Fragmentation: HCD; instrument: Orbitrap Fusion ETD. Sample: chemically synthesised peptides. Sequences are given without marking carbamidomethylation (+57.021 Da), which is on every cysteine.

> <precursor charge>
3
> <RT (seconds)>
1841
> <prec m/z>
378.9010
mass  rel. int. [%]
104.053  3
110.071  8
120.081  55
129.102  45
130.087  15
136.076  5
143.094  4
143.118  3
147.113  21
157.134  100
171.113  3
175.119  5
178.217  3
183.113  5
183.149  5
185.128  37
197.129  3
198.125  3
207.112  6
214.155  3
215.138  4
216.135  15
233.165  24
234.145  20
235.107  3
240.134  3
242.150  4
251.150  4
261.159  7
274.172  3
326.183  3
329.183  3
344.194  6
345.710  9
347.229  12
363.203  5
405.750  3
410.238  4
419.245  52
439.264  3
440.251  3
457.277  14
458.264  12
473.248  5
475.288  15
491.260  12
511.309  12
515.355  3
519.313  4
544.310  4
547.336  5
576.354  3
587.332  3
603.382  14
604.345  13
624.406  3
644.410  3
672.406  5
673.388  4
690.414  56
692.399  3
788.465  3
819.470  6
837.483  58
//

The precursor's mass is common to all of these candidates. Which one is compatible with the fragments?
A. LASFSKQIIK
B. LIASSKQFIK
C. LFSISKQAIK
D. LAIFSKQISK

LAIFSKQISK, option D. b and y ions matched to peaks: 4 for A, 4 for B, 3 for C and 12 for D.

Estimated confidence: very high
Peak labels:
mz,ion
147.113,y1+
234.145,y2+
347.229,y3+
475.288,y4+
603.382,y5+
690.414,y6+
345.710,y6++
837.483,y7+
419.245,y7++
511.309,y9++
185.128,b2+
788.465,b7+
129.102,y1-H2O+
130.087,y1-NH3+
216.135,y2-H2O+
457.277,y4-H2O+
458.264,y4-NH3+
672.406,y6-H2O+
673.388,y6-NH3+
819.470,y7-H2O+
410.238,y7-H2O++
157.134,a2+
207.112,FS-CO internal
214.155,QI-CO internal
233.165,IF-CO internal
235.107,FS internal
242.150,QI internal
261.159,IF internal
326.183,SKQ-H2O internal
329.183,QIS internal
344.194,SKQ internal
363.203,FSK internal
491.260,FSKQ internal
120.081,F immonium